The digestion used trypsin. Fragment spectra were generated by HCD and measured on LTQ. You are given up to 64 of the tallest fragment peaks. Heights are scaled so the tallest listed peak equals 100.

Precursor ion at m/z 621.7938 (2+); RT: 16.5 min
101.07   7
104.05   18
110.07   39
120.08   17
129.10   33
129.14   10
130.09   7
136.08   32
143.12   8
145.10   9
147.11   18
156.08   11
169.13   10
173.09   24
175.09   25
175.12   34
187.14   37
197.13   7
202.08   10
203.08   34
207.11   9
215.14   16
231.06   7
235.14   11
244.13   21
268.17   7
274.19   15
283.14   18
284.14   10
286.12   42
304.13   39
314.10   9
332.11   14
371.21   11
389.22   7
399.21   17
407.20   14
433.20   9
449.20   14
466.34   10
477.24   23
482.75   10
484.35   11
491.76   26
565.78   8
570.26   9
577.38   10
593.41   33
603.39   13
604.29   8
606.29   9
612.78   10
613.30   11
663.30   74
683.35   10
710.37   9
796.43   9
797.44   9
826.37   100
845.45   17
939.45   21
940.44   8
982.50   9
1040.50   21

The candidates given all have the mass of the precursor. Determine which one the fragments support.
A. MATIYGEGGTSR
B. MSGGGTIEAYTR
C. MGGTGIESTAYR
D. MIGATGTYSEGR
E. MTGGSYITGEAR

Candidate A, MATIYGEGGTSR.

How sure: 0.99
Peak assignments:
175.12,y1
477.24,y5
606.29,y6
663.30,y7
826.37,y8
939.45,y9
1040.50,y10
203.08,b2
304.13,b3
286.12,b3-H2O
399.21,b4-H2O
175.09,a2
612.78,parent-H2O^2+
145.10,internal AT-CO
173.09,internal AT
187.14,internal TI-CO
197.13,internal TI-H2O
215.14,internal TI
104.05,imm. M
136.08,imm. Y